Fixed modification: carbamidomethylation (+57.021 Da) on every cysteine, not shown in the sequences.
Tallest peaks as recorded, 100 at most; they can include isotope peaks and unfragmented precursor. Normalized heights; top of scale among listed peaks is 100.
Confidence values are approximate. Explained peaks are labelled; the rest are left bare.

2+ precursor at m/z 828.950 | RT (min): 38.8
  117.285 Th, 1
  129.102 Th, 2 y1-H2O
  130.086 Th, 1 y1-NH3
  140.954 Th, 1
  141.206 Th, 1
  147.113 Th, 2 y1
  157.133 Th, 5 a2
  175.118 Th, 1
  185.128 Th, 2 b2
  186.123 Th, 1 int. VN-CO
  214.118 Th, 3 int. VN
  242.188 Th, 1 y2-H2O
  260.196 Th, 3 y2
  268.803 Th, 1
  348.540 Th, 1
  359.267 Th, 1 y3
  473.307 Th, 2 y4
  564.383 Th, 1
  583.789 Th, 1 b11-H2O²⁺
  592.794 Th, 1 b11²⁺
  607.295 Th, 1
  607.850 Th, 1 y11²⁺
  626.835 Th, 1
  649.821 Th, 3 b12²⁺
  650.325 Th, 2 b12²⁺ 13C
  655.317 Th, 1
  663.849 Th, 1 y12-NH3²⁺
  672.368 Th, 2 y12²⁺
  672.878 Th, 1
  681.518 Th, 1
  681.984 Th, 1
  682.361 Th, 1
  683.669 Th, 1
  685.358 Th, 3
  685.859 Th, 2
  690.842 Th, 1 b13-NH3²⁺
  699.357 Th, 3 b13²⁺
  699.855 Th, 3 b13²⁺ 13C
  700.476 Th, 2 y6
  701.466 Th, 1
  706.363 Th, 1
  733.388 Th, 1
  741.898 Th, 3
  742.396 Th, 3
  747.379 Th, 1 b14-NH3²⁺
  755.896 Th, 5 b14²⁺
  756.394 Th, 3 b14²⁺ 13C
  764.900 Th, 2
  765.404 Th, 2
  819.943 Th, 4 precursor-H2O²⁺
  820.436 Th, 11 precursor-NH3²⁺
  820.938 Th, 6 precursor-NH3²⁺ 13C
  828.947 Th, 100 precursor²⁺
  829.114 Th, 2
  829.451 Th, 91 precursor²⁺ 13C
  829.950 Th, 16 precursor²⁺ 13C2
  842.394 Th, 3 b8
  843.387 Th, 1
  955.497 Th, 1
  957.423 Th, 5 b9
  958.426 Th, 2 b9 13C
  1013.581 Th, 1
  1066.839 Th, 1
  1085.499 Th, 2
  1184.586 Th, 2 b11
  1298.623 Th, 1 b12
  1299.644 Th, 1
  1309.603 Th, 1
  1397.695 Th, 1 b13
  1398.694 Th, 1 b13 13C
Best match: AIEEGRADDKVNVLK
Confidence in the match: secure
Formula: C70H121N21O25; Theoretical neutral mass: 1655.8842 Da; Matched intensity: 87%; Backbone bonds with an ion: 9 of 14; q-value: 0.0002; Protein: Glycine cleavage system P protein (AXG93_1062s1130, A0A176W5Y8); Neutral mass: 1655.885 Da; Order not shown by the fragments: A1-I2, G5-D8, K10-V11

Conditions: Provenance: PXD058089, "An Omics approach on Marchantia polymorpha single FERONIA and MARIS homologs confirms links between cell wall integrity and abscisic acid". Sample from Marchantia polymorpha. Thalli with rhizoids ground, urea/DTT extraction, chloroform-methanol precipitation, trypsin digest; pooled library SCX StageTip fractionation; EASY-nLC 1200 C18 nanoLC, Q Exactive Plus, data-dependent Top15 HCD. Recorded for this sample: run type: fraction series; material: thallus with rhizoids; pooled conditions: Tak-1, Tak-2, Mpfer-1, Mpmri-1; extract: strong cation exchange fractionation; fraction: SCX fraction 8. The protease used was trypsin. Instrument: Q Exactive Plus, HCD.